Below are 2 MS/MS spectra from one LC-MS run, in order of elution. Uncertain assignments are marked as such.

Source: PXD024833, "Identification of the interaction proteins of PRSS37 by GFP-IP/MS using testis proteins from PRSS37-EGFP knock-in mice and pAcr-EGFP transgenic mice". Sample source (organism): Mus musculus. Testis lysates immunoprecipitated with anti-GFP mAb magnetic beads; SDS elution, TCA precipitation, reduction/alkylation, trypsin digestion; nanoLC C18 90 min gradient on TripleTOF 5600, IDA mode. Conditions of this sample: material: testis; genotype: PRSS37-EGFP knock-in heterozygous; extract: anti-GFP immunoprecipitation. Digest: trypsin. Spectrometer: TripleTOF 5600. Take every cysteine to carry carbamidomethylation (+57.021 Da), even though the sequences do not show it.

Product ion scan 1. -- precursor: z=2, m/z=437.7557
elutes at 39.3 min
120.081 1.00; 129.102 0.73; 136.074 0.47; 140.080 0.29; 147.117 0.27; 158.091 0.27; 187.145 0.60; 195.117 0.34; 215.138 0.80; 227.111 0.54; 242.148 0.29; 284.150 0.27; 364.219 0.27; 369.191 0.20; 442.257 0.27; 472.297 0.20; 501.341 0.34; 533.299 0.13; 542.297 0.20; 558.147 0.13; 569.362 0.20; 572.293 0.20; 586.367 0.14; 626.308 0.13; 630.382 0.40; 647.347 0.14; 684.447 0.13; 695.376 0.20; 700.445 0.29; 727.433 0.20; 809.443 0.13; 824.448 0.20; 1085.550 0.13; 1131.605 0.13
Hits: unassigned

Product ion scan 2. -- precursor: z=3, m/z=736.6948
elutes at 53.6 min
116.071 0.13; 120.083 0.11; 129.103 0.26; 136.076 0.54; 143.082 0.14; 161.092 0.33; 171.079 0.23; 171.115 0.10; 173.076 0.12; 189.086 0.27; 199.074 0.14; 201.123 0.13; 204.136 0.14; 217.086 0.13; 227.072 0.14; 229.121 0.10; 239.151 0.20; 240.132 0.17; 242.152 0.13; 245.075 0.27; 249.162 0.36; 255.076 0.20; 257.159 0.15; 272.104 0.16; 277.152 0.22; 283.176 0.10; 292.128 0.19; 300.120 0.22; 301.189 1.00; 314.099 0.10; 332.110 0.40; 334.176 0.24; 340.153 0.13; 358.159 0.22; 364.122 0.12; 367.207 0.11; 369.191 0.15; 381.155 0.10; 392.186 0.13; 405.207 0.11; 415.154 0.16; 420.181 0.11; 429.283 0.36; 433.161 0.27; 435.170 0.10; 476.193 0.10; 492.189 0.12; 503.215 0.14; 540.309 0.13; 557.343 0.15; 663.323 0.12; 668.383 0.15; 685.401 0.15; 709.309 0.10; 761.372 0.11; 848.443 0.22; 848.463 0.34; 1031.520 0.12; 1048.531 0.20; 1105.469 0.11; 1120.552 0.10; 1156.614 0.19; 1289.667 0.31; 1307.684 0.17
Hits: unknown